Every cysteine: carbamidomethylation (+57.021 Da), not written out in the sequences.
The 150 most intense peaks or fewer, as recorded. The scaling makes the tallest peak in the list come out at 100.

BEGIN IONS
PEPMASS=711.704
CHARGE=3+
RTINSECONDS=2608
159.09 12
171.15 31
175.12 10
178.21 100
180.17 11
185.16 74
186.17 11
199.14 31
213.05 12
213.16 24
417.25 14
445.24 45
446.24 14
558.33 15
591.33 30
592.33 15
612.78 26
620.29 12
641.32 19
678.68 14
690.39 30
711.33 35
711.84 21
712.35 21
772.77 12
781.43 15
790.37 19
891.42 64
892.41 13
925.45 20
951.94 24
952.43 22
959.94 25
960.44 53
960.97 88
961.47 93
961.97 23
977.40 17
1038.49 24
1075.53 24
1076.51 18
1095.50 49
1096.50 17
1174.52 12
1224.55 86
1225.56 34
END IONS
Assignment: VIACQK[+114.0429]TAHDSNVLHVAR
Match confidence: weak
Peaks accounted for: 961.47 (y16++ 13C) | 960.97 (y16++) | 185.16 (a2) | 213.16 (b2) | 961.97 (y16++ 13C2) | 925.45 (y15++) | 678.68 (y17+++) | 186.17 (a2 13C) | 175.12 (y1)

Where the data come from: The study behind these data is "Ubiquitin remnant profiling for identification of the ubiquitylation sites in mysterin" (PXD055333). The sample was obtained from Homo sapiens. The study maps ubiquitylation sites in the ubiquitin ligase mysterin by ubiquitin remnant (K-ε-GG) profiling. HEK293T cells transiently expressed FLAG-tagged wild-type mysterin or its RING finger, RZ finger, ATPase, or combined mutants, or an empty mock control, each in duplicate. Recorded for this sample: strain: HEK293T; material: cells; genotype: mysterin RING finger mutant (H4014N) overexpression; extract: K-ε-GG ubiquitin remnant peptide enrichment. Protein cleavage by trypsin. Tandem mass spectra were obtained on Orbitrap Fusion Lumos by means of HCD fragmentation.